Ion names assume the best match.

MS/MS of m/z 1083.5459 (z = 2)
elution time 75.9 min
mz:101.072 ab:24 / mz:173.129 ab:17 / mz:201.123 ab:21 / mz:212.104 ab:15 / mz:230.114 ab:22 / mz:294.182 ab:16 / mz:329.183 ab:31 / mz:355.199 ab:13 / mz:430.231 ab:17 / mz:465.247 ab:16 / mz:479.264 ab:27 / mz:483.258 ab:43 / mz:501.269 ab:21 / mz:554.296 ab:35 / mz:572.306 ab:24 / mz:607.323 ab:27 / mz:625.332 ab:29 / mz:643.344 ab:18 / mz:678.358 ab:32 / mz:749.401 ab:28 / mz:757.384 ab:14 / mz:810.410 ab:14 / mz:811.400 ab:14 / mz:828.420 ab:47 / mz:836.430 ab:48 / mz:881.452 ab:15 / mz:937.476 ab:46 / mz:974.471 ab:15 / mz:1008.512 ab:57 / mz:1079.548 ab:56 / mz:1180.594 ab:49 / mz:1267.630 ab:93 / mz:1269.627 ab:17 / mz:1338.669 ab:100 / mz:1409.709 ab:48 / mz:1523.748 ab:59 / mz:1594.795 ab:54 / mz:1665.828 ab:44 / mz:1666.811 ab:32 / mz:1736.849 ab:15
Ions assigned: y2 at 294.182, y4 at 479.264, y5 at 607.323, y6 at 678.358, y7 at 749.401, y8 at 836.430, y9 at 937.476, y10 at 1008.512, y11 at 1079.548, y12 at 1180.594, y13 at 1267.630, y14 at 1338.669, y15 at 1409.709, y16 at 1523.748, y17 at 1594.795, y18 at 1665.828, y19 at 1736.849, b2 at 201.123, b3 at 329.183, b4 at 430.231, b5 at 501.269, b6 at 572.306, b7 at 643.344, b8 at 757.384, b9 at 828.420, y21-H2O 2+ at 974.471, b5-H2O at 483.258, b6-H2O at 554.296, b7-H2O at 625.332, b9-H2O at 810.410, b9-NH3 at 811.400, b10-H2O at 881.452, a2 at 173.129, int QT-H2O at 212.104, int QT at 230.114, imm(Q) at 101.072
Potential peptides:
1. TVQTAAANAASTAATSAAQNAFK, 0.99
Mods: none; Molecular formula: C90H148N28O34; Mass error: +2.8 ppm; Intensity explained: 94%; Backbone bonds with an ion: 19 of 22; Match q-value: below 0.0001; Taxon: Mus musculus; Precursor neutral mass: 2165.077 Da; Residues whose order the peaks leave open: T1-V2, N20-A21, F22-K23

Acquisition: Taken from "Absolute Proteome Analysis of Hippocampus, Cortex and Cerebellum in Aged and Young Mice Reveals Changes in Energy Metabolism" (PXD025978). The sample was taken from Mus musculus. Conditions of this sample: strain: C57BL/10J; extract: SDS lysate, MED FASP LysC and trypsin digest. The digestion used trypsin. Run on Q Exactive HF, fragmented with HCD.